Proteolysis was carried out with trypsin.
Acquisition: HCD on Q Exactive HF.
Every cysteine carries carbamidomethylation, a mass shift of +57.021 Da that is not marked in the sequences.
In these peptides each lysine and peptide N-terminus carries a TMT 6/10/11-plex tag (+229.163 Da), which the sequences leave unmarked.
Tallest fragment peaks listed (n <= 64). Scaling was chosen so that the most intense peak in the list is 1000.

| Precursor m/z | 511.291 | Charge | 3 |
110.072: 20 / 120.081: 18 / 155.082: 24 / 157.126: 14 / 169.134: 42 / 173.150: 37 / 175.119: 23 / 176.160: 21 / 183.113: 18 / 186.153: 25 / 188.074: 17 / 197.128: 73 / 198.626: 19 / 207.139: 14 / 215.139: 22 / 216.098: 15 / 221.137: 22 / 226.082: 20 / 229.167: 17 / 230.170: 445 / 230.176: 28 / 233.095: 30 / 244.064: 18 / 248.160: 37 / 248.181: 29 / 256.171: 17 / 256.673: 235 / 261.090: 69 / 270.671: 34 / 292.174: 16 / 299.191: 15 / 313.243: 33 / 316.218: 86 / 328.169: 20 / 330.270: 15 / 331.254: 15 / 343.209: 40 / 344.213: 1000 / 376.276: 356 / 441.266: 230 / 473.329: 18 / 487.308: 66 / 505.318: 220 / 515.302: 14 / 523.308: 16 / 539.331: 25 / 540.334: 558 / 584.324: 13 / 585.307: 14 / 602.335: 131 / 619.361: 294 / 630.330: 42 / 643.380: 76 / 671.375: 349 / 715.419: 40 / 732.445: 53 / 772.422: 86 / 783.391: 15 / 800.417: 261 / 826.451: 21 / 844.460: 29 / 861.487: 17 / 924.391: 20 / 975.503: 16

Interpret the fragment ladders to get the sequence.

Precursor record: m/z 511.291 | charge 3+ | neutral mass 1530.851 Da.

y ions: C-terminus first, starting mass water plus a proton (19.018):
y1 376.276: +357.258 = K(+229.16)
y2 505.318: +129.042 = E
y3 619.361: +114.043 = N
y4 732.445: +113.084 = L/I
y5 861.487: +129.042 = E
Delta (MH+ - last y): 670.37 = a gap of unknown composition

b ions, from the N-terminus, starting at a proton (1.007):
b1 344.213: +343.206 = N with the terminal +229.16
b2 441.266: +97.053 = P
b3 540.334: +99.068 = V
b4 671.375: +131.041 = M
b5 800.417: +129.042 = E

Match = NPVMELNEK, mass (calc.) = 1530.848 Da. The masses do not tell L from I, so that choice is not read from the ladders.

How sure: near certain, 99%
Peaks accounted for:
169.134,internal PV-CO
197.128,internal PV
230.170,tag ion
233.095,internal ME-CO
261.090,internal ME
316.218,a1
328.169,internal PVM
344.213,b1
376.276,y1
441.266,b2
487.308,y2-H2O
505.318,y2
523.308,b3-NH3
540.334,b3
602.335,y3-NH3
619.361,y3
643.380,a4
671.375,b4
715.419,y4-NH3
732.445,y4
772.422,a5
783.391,b5-NH3
800.417,b5
844.460,y5-NH3
861.487,y5
975.503,y6-NH3